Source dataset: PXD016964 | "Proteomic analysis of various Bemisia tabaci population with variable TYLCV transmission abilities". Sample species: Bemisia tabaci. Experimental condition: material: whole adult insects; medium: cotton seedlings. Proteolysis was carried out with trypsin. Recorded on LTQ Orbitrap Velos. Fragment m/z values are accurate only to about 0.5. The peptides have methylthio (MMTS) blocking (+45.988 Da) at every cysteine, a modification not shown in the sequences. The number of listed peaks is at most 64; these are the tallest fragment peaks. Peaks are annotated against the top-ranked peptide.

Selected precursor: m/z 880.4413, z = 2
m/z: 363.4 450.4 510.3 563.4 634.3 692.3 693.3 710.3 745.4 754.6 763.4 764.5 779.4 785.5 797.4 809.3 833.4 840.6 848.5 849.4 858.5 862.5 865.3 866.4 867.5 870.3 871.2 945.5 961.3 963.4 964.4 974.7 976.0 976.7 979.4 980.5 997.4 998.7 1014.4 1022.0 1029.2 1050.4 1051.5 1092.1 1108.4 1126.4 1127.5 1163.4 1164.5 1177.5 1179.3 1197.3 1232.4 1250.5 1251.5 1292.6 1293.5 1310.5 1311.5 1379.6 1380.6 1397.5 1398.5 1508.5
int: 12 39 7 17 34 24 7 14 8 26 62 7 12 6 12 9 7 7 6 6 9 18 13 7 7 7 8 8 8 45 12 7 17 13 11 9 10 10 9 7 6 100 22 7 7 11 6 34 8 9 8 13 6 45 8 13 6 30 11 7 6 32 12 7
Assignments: 1050.4 (y10), 763.4 (y7), 963.4 (y9), 1250.5 (y12), 450.4 (y4), 634.3 (y6), 1163.4 (y11), 1397.5 (y13 or b13), 1310.5 (b12), 754.6 (y14-H2O^2), 692.3 (b6-H2O), 1051.5 (y10+i), 563.4 (y5), 710.3 (b6), 1197.3 (b11), 1292.6 (b12-H2O), 779.4 (b7-H2O), 797.4 (b7), 964.4 (y9+i), 979.4 (b9-H2O), 1126.4 (b10), 1311.5 (b12+i), 997.4 (b9), 858.5 (y8-H2O), 745.4 (y7-H2O), 1164.5 (y11+i), 945.5 (y9-H2O), 1179.3 (b11-H2O), 1251.5 (y12+i), 764.5 (y7+i), 510.3 (b4), 1108.4 (b10-H2O), 1127.5 (b10+i)
Peptide matches:
  YAQFSLSSLEALSESK | firm
Error: +0.3 ppm; Explained intensity: 73%; Protein match: Cystatin domain-containing protein (BEMITA_LOCUS218, A0AAI8Y662); Residues: 24-39; Taxon: Bemisia tabaci; Measured neutral mass: 1758.868 Da